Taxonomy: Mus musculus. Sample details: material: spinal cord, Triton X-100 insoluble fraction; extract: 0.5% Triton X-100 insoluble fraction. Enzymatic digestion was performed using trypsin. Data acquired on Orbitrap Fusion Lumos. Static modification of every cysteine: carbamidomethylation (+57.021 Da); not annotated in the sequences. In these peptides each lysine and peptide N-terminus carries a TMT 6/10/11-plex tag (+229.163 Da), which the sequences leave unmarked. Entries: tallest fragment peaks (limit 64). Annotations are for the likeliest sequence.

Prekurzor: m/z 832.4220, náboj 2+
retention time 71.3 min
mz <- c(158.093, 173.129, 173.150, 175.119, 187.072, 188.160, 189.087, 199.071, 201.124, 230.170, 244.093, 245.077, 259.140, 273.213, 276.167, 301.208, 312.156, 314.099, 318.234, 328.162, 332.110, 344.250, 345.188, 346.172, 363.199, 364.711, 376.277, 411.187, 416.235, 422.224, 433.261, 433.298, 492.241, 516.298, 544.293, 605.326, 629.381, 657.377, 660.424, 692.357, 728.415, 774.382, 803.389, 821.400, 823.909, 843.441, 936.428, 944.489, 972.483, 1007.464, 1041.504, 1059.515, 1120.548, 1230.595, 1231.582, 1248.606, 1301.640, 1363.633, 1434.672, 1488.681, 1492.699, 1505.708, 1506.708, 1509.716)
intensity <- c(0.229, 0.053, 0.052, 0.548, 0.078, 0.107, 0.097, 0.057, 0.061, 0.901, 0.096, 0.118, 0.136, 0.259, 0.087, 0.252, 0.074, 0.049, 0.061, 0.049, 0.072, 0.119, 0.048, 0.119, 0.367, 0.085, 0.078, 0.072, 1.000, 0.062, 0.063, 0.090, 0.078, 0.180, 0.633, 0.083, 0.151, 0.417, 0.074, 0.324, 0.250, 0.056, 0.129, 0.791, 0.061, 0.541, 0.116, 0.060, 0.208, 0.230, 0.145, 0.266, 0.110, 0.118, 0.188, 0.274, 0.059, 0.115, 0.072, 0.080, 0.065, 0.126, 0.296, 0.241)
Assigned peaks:
175.119 y1 +R
276.167 y2 +T
363.199 y3 +S
492.241 y4 +E
605.326 y5 +L
692.357 y6 +S
821.400 y7 +E
936.428 y8 +D
1007.464 y9 +A
1120.548 y10 +L
1248.606 y11 +Q
1363.633 y12 +D
301.208 b1 +A
416.235 b2 +D
544.293 b3 +Q
657.377 b4 +L
728.415 b5 +A
843.441 b6 +D
972.483 b7 +E
1059.515 b8 +S
1301.640 b10 +LE
158.093 y1-NH3
259.140 y2-NH3
345.188 y3-H2O
346.172 y3-NH3
803.389 y7-H2O
1230.595 y11-H2O
1231.582 y11-NH3
1041.504 b8-H2O
273.213 a1
516.298 a3
629.381 a4
944.489 a7
823.909 parent-NH3^2
173.129 int(SL-CO)
187.072 int(AD)
189.087 int(ST)
201.124 int(SL)
244.093 int(DQ)
245.077 int(DE)
314.099 int(DES-H2O)
332.110 int(DES)
230.170 cleaved tag
Possible sequences:
1. ADQLADESLESTR 0.99
Modifications: only the fixed ones
Share of listed intensity explained: 84%
Bonds covered: 12 of 12
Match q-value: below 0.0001
Protein: Synaptosomal-associated protein 25 (Snap25, P60879)
Organism: Mus musculus
Precursor neutral mass: 1662.829 Da
Residues the ladder does not order: none